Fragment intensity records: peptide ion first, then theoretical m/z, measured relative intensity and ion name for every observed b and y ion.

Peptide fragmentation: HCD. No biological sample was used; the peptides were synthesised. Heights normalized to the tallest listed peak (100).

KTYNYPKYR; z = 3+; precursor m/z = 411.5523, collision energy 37
563.33; 100 y(4) / 840.44; 44 y(6) / 726.39; 27 y(5) / 175.12; 24 y(1) / 466.28; 24 y(3) / 338.18; 20 y(2) / 282.17; 9 y(4)(2+) / 502.25; 4 y(7)(2+) /
1003.50; 4 y(7) / 363.70; 3 y(5)(2+) / 420.72; 2 y(6)(2+) / 393.21; 1 b(3) / 507.26; 1 b(4) / 552.78; 1 y(8)(2+)

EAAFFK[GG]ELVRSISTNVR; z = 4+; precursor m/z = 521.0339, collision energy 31
637.36; 100 y(11)(2+) / 516.30; 63 y(9)(2+) / 572.84; 61 y(10)(2+) / 554.98; 29 y(13)(3+) / 505.96; 23 y(12)(3+) / 576.31; 22 y(5) / 758.43; 13 y(12)(2+) / 831.97; 12 y(13)(2+) /
388.23; 11 y(3) / 604.00; 11 y(14)(3+) / 489.28; 10 y(4) / 466.77; 9 y(8)(2+) / 175.12; 4 y(1) / 274.19; 4 y(2) / 201.09; 3 b(2) / 627.68; 3 y(15)(3+) /
776.43; 3 y(7) / 272.12; 2 b(3) / 419.19; 2 b(4) / 651.36; 2 y(16)(3+) / 689.39; 2 y(6) / 905.50; 2 y(14)(2+)

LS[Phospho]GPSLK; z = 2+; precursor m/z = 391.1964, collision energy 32
147.11; 100 y(1) / 501.30; 96 y(5) / 260.20; 89 y(2) / 444.28; 75 y(4) / 222.64; 54 y(4)(2+) / 668.30; 35 y(6) / 347.23; 26 y(3) / 281.09; 11 b(2)

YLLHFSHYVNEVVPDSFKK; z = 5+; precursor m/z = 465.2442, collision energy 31
721.39; 100 y(6) / 361.20; 91 y(6)(2+) / 637.82; 49 b(10)(2+) / 624.34; 41 y(5) / 702.34; 41 b(11)(2+) / 509.31; 34 y(4) / 449.73; 32 b(7)(2+) / 531.26; 32 b(8)(2+) /
277.15; 28 b(2) / 898.46; 19 b(7) / 275.21; 16 y(2) / 580.80; 16 b(9)(2+) / 410.73; 14 y(7)(2+) / 147.11; 12 y(1) / 820.46; 9 y(7) / 255.16; 7 y(4)(2+) /
422.28; 7 y(3) / 527.30; 7 b(4) / 674.37; 7 b(5) / 761.40; 7 b(6) / 1061.52; 5 b(8) / 1160.59; 5 b(9) / 425.55; 4 b(10)(3+) / 390.24; 3 b(3) /
581.81; 3 y(10)(2+) / 919.52; 1 y(8)

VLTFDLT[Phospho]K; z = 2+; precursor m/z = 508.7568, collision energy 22
804.35; 100 y(6) / 213.16; 41 b(2) / 703.31; 11 y(5) / 917.44; 11 y(7) / 314.21; 6 b(3) / 402.68; 4 y(6)(2+) / 459.22; 4 y(7)(2+) / 556.24; 4 y(4) /
147.11; 2 y(1)

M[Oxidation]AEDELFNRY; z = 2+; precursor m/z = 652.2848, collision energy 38
599.29; 100 y(4) / 841.42; 84 y(6) / 712.38; 83 y(5) / 956.45; 83 y(7) / 219.08; 67 b(2) / 1085.49; 61 y(8) / 452.23; 47 y(3) / 348.12; 31 b(3) /
1156.53; 29 y(9) / 338.18; 17 y(2) / 463.15; 10 b(4) / 182.08; 4 y(1) / 592.19; 3 b(5)